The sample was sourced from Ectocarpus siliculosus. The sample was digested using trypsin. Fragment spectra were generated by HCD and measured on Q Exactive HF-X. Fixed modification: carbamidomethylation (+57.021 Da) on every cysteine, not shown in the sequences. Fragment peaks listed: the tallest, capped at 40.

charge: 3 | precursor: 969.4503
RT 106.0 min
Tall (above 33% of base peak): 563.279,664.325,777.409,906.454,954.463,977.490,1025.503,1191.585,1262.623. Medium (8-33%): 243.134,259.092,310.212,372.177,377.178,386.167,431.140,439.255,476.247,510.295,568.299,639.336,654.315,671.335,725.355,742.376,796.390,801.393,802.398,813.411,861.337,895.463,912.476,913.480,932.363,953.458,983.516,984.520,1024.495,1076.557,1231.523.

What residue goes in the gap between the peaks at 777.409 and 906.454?
The observed gap, 129.045, agrees with the residue mass of glutamate (E), 129.043.

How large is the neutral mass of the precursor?
2905.329 Da. Working: subtract the proton mass 1.00728 from the m/z, then multiply by 3.

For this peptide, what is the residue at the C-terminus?
Arginine [R].

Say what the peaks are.
internal EL 243.134 | internal EE 259.092 | y3 377.178 | b4 431.140 | y4 476.247 | y5 563.279 | y6 664.325 | y7 777.409 | b7 861.337 | y8 906.454 | y9 977.490 | y10 1076.557 | y11 1191.585 | b11 1231.523 | y12 1262.623

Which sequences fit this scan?
1) GDEEPWFAEAVADNLADVAELTSVSDR (confidence 99%)

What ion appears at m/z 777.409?
m/z 777.409: y7, the last 7 residues (LTSVSDR), charge 1+.